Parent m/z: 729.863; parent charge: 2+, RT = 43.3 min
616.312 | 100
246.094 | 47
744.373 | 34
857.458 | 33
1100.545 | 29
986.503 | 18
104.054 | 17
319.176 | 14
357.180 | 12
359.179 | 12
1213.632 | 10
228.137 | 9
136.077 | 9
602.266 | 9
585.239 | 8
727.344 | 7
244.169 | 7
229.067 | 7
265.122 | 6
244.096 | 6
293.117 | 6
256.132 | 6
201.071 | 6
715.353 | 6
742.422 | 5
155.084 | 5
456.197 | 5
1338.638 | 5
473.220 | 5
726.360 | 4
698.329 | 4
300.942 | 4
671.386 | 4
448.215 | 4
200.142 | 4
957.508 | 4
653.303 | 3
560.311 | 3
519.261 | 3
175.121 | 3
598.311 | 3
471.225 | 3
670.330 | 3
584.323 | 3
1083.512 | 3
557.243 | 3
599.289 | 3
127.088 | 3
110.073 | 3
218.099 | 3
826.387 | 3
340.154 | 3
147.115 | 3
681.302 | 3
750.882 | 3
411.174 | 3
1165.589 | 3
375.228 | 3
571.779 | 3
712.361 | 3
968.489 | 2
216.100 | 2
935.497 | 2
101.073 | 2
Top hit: MNLNELQPAEGSR
Estimated confidence: 99%
Mods: none; Chemical formula: C59H99N19O22S; Calculated mass: 1457.6933 Da; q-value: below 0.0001; Measured neutral mass: 1457.711 Da
Fragment matches: 175.121 -> y1+ | 319.176 -> y3+ | 519.261 -> y5+ | 616.312 -> y6+ | 744.373 -> y7+ | 857.458 -> y8+ | 986.503 -> y9+ | 1100.545 -> y10+ | 1213.632 -> y11+ | 246.094 -> b2+ | 359.179 -> b3+ | 473.220 -> b4+ | 602.266 -> b5+ | 715.353 -> b6+ | 599.289 -> y6-NH3+ | 726.360 -> y7-H2O+ | 727.344 -> y7-NH3+ | 968.489 -> y9-H2O+ | 1083.512 -> y10-NH3+ | 598.311 -> y11-H2O++ | 229.067 -> b2-NH3+ | 456.197 -> b4-NH3+ | 585.239 -> b5-NH3+ | 698.329 -> b6-NH3+ | 826.387 -> b7-NH3+ | 218.099 -> a2+ | 200.142 -> internal-NL-CO | 216.100 -> internal-NE-CO | 228.137 -> internal-NL | 244.096 -> internal-NE | 357.180 -> internal-LNE | 471.225 -> internal-NLNE | 101.073 -> imm(Q) | 104.054 -> imm(M)

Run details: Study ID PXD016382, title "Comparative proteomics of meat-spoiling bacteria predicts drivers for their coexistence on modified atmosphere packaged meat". Conditions of this sample: material: bacterial cells; medium: meat simulation medium; time: exponential growth phase. Proteins were cut into peptides with trypsin. Run on Q Exactive HF-X, fragmented with HCD.